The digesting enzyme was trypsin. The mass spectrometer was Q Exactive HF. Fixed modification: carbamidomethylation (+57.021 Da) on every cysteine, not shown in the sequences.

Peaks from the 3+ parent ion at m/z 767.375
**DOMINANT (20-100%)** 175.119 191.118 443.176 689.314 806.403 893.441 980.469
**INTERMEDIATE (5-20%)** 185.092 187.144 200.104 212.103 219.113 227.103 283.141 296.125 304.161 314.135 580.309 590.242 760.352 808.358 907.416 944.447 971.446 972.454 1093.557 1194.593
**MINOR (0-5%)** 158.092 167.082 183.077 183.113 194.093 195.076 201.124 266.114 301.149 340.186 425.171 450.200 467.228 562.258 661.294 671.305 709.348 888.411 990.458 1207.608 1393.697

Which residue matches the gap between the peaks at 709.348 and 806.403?
The difference is 97.055, which corresponds to proline (P), residue mass 97.053.

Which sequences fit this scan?
FAPSEEFVAQTISSPELYER - 99%

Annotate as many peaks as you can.
158.092: y1-NH3, 167.082: PS-H2O internal, 175.119: y1, 183.113: IS-H2O internal, 185.092: PS internal, 191.118: a2, 200.104: AQ internal, 201.124: IS internal, 219.113: b2, 227.103: PE internal, 283.141: AQT-H2O internal, 296.125: PSE-H2O internal, 301.149: AQT internal, 304.161: y2, 314.135: PSE internal, 340.186: PEL internal, 443.176: PSEE internal, 450.200: y3-NH3, 467.228: y3, 580.309: y4, 590.242: PSEEF internal, 661.294: b6, 689.314: PSEEFV internal, 709.348: y5, 806.403: y6, 808.358: b7, 893.441: y7, 907.416: b8, 980.469: y8, 1093.557: y9, 1194.593: y10, 1393.697: y12